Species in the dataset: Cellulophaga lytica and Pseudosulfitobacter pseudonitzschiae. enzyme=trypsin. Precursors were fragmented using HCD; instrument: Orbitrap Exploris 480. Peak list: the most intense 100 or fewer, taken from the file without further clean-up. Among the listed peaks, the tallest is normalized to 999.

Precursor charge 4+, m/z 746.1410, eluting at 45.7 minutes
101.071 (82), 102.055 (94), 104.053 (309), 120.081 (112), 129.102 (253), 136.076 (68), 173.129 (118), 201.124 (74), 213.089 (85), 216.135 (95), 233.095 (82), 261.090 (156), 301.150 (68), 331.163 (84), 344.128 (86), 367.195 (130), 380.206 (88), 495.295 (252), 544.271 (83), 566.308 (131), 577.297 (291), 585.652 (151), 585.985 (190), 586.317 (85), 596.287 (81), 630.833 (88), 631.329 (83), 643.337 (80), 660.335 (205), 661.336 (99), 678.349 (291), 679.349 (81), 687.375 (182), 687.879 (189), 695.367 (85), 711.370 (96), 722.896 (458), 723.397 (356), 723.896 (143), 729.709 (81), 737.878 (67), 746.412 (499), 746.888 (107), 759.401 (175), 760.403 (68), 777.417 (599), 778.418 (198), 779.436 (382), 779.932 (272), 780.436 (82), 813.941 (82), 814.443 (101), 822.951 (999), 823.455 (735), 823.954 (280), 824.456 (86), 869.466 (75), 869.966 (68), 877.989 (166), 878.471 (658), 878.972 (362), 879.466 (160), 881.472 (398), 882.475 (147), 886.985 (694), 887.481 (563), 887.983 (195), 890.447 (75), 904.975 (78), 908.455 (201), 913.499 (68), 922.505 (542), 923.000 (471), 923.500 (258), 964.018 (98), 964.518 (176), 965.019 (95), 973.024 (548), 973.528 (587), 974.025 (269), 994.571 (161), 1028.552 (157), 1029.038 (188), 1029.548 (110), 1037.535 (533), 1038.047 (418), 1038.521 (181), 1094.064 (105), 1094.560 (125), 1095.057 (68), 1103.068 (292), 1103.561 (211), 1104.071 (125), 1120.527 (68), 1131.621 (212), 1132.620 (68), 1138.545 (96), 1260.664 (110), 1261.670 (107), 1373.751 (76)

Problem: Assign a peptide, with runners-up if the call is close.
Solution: SKDFVTVMETAQSLALEHLGLTDKGYK, almost certain

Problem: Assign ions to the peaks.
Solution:
367.195: y3
495.295: y4
711.370: y6
881.472: y8
994.571: y9
1131.621: y10
566.308: y10++
1260.664: y11
630.833: y11++
1373.751: y12
687.375: y12++
722.896: y13++
779.436: y14++
822.951: y15++
886.985: y16++
922.505: y17++
973.024: y18++
1037.535: y19++
1103.068: y20++
216.135: b2
331.163: b3
577.297: b5
678.349: b6
777.417: b7
908.455: b8
1138.545: b10
129.102: y1-H2O
813.941: y15-H2O++
814.443: y15-NH3++
877.989: y16-H2O++
878.471: y16-NH3++
913.499: y17-H2O++
964.018: y18-H2O++
964.518: y18-NH3++
1028.552: y19-H2O++
1029.038: y19-NH3++
1094.064: y20-H2O++
660.335: b6-H2O
759.401: b7-H2O
380.206: b7-H2O++
890.447: b8-H2O
1120.527: b10-H2O
596.287: b11-H2O++
173.129: VT-CO internal
201.124: VT internal
233.095: ME-CO internal
261.090: ME internal
301.150: TAQ internal
101.071: imm. Q
102.055: imm. E
104.053: imm. M
120.081: imm. F
136.076: imm. Y
661.336: b6-H2O 13C
679.349: b6 13C
687.879: y12++ 13C
723.397: y13++ 13C
723.896: y13++ 13C2
760.403: b7-H2O 13C
778.418: b7 13C
779.932: y14++ 13C
780.436: y14++ 13C2
823.455: y15++ 13C
823.954: y15++ 13C2
824.456: y15++ 13C3
878.972: y16-NH3++ 13C
882.475: y8 13C
887.481: y16++ 13C
887.983: y16++ 13C2
923.000: y17++ 13C
923.500: y17++ 13C2
965.019: y18-NH3++ 13C
973.528: y18++ 13C
974.025: y18++ 13C2
1029.548: y19-NH3++ 13C
1094.560: y20-H2O++ 13C
1095.057: y20-H2O++ 13C2
1103.561: y20++ 13C
1104.071: y20++ 13C2
1132.620: y10 13C
1261.670: y11 13C

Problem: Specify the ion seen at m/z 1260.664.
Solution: The peak at m/z 1260.664 is the ion y11, which here means the last 11 residues (EHLGLTDKGYK), charge 1+.

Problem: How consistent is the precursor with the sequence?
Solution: From the calculated m/z, 746.1377, an error of +4.5 ppm follows.